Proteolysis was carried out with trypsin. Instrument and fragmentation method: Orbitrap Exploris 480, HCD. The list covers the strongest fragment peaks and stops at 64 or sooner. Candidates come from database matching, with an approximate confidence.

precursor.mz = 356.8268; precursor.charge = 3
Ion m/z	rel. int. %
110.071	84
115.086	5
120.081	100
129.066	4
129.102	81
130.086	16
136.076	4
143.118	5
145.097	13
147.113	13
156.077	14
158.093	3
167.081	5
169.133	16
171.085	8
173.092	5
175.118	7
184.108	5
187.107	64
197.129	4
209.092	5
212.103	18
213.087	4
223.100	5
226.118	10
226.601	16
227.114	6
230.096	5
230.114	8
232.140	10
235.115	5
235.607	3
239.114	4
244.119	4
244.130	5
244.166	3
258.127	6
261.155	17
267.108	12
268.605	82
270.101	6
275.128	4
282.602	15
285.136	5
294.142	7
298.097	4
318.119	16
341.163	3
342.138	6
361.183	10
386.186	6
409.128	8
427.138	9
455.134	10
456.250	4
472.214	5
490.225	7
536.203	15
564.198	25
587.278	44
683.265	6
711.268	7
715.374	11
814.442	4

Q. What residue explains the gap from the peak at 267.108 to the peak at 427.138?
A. Difference 160.030, in line with cysteine (C) with carbamidomethylation (residue mass 160.031).

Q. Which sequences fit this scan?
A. HEC(cam)HFPNK
Confidence in the match: 99%

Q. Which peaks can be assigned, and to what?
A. 120.081 imm. F, 110.071 imm. H, 129.102 y1-H2O, 564.198 b4, 261.155 y2, 130.086 y1-NH3, 536.203 a4, 282.602 b4^2, 147.113 y1, 267.108 b2, 427.138 b3, 409.128 b3-H2O, 711.268 b5, 244.130 y2-NH3, 239.114 a2

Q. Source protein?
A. Retinal-specific phospholipid-transporting ATPase ABCA4 (ABCA4, F1MWM0), residues 52 to 59 (other genes whose proteins hold it: 3).

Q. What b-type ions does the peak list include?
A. b2, b3, b4 and b5.